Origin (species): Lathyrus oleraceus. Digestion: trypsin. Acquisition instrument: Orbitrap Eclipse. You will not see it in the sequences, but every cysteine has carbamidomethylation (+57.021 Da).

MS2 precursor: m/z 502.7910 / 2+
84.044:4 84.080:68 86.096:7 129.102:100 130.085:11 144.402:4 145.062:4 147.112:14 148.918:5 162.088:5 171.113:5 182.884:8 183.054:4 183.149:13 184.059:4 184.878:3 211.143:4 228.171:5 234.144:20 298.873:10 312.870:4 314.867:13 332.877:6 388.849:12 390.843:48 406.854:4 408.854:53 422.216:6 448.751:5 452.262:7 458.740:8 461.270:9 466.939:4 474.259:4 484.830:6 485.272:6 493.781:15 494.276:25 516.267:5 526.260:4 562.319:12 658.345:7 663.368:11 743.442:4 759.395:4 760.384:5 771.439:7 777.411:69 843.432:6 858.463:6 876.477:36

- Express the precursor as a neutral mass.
  It comes to 1003.567 Da, via (m/z − 1.00728) × 2.

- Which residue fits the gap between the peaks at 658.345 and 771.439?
  The observed gap, 113.094, agrees with the residue mass of leucine or isoleucine (L/I), 113.084.

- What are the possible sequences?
  KVNTTGGLSK
Chance of being right: 0.99

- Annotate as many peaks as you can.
  y1 (147.112), y2 (234.144), y5 (461.270), y6 (562.319), y7 (663.368), y8 (777.411), y9 (876.477), b2 (228.171), b7 (658.345), b8 (771.439), b9 (858.463), y1-H2O (129.102), y1-NH3 (130.085), y8-H2O (759.395), y8-NH3 (760.384), b2-NH3 (211.143), a8 (743.442), parent-H2O 2+ (493.781), parent-NH3 2+ (494.276), imm. K-NH3 (84.080), imm. L/I (86.096)